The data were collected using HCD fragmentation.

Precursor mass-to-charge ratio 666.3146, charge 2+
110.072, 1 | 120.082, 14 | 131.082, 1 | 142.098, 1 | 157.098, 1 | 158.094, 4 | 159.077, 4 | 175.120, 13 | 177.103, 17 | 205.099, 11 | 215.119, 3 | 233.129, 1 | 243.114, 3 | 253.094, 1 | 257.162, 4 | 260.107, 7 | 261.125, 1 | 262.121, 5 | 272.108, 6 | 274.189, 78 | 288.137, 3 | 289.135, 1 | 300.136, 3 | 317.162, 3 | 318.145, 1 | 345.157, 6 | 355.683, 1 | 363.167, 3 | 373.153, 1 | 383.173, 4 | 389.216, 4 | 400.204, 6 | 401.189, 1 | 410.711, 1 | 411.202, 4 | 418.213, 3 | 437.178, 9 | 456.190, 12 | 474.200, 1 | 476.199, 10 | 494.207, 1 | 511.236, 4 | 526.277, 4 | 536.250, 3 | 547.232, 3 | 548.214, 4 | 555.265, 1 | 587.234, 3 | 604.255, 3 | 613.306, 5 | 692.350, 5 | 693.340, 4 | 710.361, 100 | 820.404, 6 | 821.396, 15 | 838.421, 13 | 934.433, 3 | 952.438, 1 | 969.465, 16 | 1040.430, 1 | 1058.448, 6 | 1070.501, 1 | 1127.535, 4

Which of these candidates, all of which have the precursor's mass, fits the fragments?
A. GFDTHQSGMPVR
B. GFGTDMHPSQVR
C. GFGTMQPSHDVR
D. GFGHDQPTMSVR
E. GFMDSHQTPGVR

C

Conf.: 0.99
Interpreted peaks: 710.361 [y6] | 274.189 [y2] | 177.103 [a2] | 969.465 [y8] | 821.396 [y7-NH3] | 120.082 [immonium F] | 838.421 [y7] | 175.120 [y1] | 205.099 [b2] | 476.199 [b5-H2O] | 437.178 [int. PSHD] | 260.107 [int. MQ] | 820.404 [y7-H2O] | 1058.448 [b10] | 345.157 [b4-H2O] | 262.121 [b3] | 692.350 [y6-H2O] | 613.306 [y5] | 693.340 [y6-NH3] | 389.216 [y3] | 1127.535 [y10] | 411.202 [y7-NH3 2+] | 159.077 [int. GT] | 158.094 [y1-NH3] | 257.162 [y2-NH3] | 526.277 [y4] | 363.167 [b4] | 536.250 [int. PSHDV] | 604.255 [b6-H2O] | 253.094 [int. HD] | 410.711 [y7-H2O 2+] | 1040.430 [b10-H2O] | 1070.501 [y9] | 131.082 [int. GT-CO] | 952.438 [y8-NH3] | 555.265 [y10-H2O 2+] | 355.683 [y6 2+] | 110.072 [immonium H] | 494.207 [b5]